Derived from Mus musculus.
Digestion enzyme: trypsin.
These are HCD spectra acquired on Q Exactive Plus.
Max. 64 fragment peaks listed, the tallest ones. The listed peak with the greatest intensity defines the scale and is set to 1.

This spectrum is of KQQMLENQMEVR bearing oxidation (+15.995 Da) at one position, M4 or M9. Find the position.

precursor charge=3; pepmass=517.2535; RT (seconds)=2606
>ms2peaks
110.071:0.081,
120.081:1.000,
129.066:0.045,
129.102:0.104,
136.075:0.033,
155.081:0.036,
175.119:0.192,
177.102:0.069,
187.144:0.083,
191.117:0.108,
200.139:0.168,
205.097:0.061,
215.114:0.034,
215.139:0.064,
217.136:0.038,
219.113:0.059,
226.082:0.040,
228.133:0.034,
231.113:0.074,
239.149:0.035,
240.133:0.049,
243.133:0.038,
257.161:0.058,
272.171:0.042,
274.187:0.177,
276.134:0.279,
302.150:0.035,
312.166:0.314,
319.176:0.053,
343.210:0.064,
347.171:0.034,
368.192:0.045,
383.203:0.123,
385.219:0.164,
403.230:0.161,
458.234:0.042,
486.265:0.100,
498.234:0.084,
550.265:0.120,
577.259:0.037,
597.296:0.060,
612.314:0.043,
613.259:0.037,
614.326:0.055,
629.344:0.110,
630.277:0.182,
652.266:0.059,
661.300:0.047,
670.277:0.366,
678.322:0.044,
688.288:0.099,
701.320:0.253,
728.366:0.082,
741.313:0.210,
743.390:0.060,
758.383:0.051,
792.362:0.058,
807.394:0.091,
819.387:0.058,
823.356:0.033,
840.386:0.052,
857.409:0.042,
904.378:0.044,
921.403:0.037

KQQMLENQM[+15.9949]EVR, modified at M9. ion(s): y4 at 550.265, b5 at 629.344 and y6 at 792.362 | fits: M9 | does not fit: M4.

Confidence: confident
Peak annotations: b2-H2O++ (120.081); y1 (175.119); b10-NH3++ (630.277); y2 (274.187); b3 (385.219); y3 (403.230); y4 (550.265); b5 (629.344); y4-CH4SO (486.265); y6-CH4SO (728.366); y6 (792.362); b2 (257.161); y5-CH4SO (614.326); b6 (758.383); b2-NH3 (240.133); y5-NH3 (661.300); b3-NH3 (368.192); y5 (678.322); y7-NH3 (904.378); b5-NH3 (612.314); y7-CH4SO (857.409); y7 (921.403); b2-H2O (239.149)